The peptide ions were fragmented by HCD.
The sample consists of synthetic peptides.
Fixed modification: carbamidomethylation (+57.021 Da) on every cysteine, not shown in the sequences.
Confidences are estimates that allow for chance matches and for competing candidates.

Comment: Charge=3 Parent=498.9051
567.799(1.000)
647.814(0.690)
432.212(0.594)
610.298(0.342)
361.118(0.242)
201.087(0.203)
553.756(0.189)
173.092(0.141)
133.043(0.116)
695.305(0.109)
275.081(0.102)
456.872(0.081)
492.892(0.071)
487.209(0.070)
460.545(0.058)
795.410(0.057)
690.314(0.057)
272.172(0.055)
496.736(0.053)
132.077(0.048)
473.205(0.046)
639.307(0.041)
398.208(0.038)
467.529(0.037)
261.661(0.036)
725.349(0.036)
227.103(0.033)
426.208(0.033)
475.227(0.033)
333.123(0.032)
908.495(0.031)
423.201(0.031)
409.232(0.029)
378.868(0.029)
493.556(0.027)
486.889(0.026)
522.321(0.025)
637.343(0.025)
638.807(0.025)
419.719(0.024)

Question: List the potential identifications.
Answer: AECPEISADLHPR (0.99)

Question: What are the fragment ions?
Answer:
  133.04 immonium C(cam)
  173.09 a2
  201.09 b2
  227.10 int(PE)
  261.66 y4(2+)
  272.17 y2
  333.12 a3
  361.12 b3
  378.87 y10(3+)
  398.21 y7(2+)
  409.23 y3
  432.21 y11(3+)
  475.23 y12(3+)
  567.80 y10(2+)
  637.34 y5
  638.81 y11-H2O(2+)
  639.31 y11-NH3(2+)
  647.81 y11(2+)
  795.41 y7
  908.50 y8